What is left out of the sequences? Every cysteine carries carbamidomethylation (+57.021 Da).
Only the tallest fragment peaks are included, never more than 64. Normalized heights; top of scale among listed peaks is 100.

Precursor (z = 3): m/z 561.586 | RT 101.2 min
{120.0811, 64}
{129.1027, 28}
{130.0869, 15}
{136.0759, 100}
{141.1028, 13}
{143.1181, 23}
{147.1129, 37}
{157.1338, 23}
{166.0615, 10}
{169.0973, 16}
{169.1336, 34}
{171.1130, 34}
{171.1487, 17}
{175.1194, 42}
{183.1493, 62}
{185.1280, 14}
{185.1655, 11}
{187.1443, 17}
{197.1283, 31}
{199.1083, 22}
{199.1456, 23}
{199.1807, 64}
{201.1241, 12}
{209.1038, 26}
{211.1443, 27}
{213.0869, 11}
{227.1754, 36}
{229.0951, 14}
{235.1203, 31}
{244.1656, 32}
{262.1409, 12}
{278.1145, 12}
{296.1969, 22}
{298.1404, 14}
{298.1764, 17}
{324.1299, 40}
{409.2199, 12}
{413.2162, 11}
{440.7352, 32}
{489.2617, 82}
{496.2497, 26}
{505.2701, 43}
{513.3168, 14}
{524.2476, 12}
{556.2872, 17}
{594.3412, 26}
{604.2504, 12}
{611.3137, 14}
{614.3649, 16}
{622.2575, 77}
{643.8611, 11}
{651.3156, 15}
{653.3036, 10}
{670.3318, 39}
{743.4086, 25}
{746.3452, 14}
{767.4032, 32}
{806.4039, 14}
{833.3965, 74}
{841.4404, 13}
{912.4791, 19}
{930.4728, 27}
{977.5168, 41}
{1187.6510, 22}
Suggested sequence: AHDPSNPMYNFSFR, 0.99
Modified residues: none; Chemical formula: C75H103N21O22S; Monoisotopic mass: 1681.7307 Da; Bond coverage: 8 of 13; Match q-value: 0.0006; Protein: Isoform a of Cadherin-related hmr-1 (hmr-1, Q967F4-2); Protein positions: 143-156; Measured neutral mass: 1681.736 Da; Residues the ladder does not order: A1-H2, P4-N6, P7-M8, S12-F13
Ions assigned:
F immonium 120.0811
Y immonium 136.0759
y1 175.1194
b2 209.1038
b3 324.1299
y3 409.2199
y4 556.2872
b6-H2O 604.2504
b6 622.2575
y5-NH3 653.3036
y5 670.3318
y6 833.3965

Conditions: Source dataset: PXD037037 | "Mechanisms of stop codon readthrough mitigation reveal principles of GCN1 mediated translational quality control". The study's record names Caenorhabditis elegans and Homo sapiens. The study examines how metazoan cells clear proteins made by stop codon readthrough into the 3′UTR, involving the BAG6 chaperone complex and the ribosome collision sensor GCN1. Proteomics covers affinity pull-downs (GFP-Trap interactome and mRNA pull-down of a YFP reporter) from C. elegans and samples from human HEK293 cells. The sample was digested using trypsin. Spectra from Q Exactive HF, fragmentation method HCD.